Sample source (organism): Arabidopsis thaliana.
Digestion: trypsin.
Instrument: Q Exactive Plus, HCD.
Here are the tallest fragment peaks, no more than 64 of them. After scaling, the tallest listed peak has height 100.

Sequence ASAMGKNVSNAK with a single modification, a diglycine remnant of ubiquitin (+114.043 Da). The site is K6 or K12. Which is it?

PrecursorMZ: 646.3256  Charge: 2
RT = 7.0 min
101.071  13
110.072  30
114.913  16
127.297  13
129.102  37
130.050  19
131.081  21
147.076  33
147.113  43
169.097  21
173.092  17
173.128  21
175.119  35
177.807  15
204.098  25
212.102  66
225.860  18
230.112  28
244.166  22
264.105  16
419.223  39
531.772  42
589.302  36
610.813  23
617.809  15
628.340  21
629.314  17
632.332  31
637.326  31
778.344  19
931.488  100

The site of modification is K6; the peptide is ASAMGK(+114.04)NVSNAK. A modification at K6 accounts for y(1) at 147.113 and y(4) at 419.223, whereas one at K12 does not.

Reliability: firm
Interpreted peaks:
- y(1), 147.113
- y(4), 419.223
- y(6), 632.332
- y(8), 931.488
- y(9)^2+, 531.772
- y(11)^2+, 610.813
- b(3), 230.112
- y(1)-18, 129.102
- b(3)-18, 212.102
- a(2), 131.081
- precursor-18^2+, 637.326